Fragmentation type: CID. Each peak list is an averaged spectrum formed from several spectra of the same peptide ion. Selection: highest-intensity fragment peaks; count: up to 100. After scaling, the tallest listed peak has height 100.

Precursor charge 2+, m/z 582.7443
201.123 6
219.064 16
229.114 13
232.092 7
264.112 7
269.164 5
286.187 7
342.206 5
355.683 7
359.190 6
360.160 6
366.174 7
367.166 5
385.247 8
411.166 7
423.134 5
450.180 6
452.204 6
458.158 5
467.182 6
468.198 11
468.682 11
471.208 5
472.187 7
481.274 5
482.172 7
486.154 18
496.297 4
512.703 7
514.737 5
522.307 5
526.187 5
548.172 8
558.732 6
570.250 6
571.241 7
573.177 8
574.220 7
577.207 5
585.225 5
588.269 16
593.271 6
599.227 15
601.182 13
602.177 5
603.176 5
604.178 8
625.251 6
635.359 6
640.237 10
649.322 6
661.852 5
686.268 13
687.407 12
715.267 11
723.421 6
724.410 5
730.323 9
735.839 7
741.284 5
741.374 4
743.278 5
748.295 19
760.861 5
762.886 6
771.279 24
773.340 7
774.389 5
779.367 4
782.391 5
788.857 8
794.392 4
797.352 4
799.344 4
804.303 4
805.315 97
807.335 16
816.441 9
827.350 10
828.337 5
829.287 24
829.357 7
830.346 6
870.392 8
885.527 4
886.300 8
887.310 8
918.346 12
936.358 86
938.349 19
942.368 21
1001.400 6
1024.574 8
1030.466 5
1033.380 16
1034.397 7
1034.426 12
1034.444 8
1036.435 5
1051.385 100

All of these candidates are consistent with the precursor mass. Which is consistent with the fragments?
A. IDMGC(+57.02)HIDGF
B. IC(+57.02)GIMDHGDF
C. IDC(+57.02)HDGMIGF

Option A: IDMGC(+57.02)HIDGF.

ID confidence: 99%
Fragment assignments: [(201.12, "a(2)"), (229.11, "b(2)"), (360.16, "b(3)"), (366.17, "HID internal"), (468.20, "GC(+57.02)HI internal"), (468.68, "y(8)^2"), (486.15, "MGC(+57.02)H internal"), (526.19, "y(9)^2"), (570.25, "y(5)-H2O"), (574.22, "precursor-NH3^2"), (577.21, "b(5)"), (588.27, "y(5)"), (748.30, "y(6)"), (799.34, "a(7)"), (805.32, "y(7)"), (827.35, "b(7)"), (918.35, "y(8)-H2O"), (936.36, "y(8)"), (942.37, "b(8)"), (1033.38, "y(9)-H2O"), (1034.40, "y(9)-H2O isotope"), (1051.39, "y(9)")]